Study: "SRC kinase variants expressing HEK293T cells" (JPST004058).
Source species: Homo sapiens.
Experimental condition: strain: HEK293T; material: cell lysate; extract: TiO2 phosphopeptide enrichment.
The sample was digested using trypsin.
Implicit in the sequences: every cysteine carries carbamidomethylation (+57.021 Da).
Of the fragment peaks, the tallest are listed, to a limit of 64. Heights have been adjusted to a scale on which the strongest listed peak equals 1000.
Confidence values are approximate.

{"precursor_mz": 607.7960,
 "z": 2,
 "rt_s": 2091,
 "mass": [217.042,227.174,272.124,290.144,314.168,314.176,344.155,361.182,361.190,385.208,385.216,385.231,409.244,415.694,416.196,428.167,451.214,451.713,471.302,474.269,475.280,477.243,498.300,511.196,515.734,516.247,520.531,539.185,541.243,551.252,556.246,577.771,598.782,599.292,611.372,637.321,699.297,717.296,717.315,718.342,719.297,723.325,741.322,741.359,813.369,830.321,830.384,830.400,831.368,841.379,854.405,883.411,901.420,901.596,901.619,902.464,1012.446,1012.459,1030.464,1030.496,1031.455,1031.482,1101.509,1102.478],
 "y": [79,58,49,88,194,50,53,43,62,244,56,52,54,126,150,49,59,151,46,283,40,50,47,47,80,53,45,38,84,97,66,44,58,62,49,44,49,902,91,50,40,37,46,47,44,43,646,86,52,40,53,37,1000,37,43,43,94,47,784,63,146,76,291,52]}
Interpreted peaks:
ion	m/z
y2	290.144
y3	361.182
y4	474.269
y5	717.296
y6	830.384
y6^2	415.694
y7	901.420
y7^2	451.214
y8	1030.464
y8^2	515.734
y9	1101.509
y9^2	551.252
b3	314.168
b4	385.208
b5	498.300
b6	741.322
b7	854.405
y3-NH3	344.155
y7-H2O	883.411
y8-H2O	1012.446
parent-H2O^2	598.782
int AEA	272.124
int ALY[+79.9663]I	541.243
Putative peptide: LAEALY[+79.9663]IADR - 0.99
Modified residues: phosphorylation on Y6
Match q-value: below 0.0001
Protein match: SNW domain-containing protein 1 (SNW1, Q13573)
Position in protein: 287-296